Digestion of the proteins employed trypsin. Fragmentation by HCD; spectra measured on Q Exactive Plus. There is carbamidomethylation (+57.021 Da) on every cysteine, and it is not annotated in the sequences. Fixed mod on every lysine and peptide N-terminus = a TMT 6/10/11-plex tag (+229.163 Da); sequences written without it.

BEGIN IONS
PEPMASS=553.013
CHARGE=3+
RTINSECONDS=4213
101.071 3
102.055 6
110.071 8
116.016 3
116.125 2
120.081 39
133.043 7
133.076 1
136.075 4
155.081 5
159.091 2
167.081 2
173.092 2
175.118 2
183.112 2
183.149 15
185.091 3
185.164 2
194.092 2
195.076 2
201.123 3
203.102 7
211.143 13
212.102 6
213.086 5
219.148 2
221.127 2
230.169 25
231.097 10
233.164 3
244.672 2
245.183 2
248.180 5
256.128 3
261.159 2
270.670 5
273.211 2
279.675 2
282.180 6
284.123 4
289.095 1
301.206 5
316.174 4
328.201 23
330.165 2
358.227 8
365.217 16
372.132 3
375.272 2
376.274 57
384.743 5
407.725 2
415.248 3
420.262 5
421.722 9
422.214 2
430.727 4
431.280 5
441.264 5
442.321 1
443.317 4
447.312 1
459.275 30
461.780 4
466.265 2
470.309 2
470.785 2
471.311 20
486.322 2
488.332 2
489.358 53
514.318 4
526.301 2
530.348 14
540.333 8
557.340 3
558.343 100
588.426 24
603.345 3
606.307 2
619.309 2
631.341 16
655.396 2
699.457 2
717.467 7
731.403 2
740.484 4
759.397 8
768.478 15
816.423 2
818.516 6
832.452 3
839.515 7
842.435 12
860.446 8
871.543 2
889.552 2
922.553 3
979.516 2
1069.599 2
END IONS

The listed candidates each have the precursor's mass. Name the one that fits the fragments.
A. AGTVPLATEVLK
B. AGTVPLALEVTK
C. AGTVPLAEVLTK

A fits best. The counts of b and y ions that match are 15 for A, 10 for B and 10 for C.

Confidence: 99%
Ions assigned: 102.055 -> imm(E), 155.081 -> internal-AT-H2O, 173.092 -> internal-AT, 183.112 -> internal-TV-H2O, 183.149 -> internal-PL-CO, 201.123 -> internal-TV, 203.102 -> internal-TE-CO, 211.143 -> internal-PL, 213.086 -> internal-TE-H2O, 230.169 -> whole tag, 231.097 -> internal-TE, 245.183 -> y2++, 273.211 -> a1, 282.180 -> internal-PLA, 301.206 -> b1, 330.165 -> internal-TEV, 358.227 -> b2, 376.274 -> y1, 431.280 -> a3, 441.264 -> b3-H2O, 459.275 -> b3, 489.358 -> y2, 530.348 -> a4, 540.333 -> b4-H2O, 558.343 -> b4, 588.426 -> y3, 655.396 -> b5, 699.457 -> y4-H2O, 717.467 -> y4, 740.484 -> a6, 768.478 -> b6, 818.516 -> y5, 839.515 -> b7, 871.543 -> y6-H2O, 889.552 -> y6, 922.553 -> b8-H2O, 1069.599 -> b9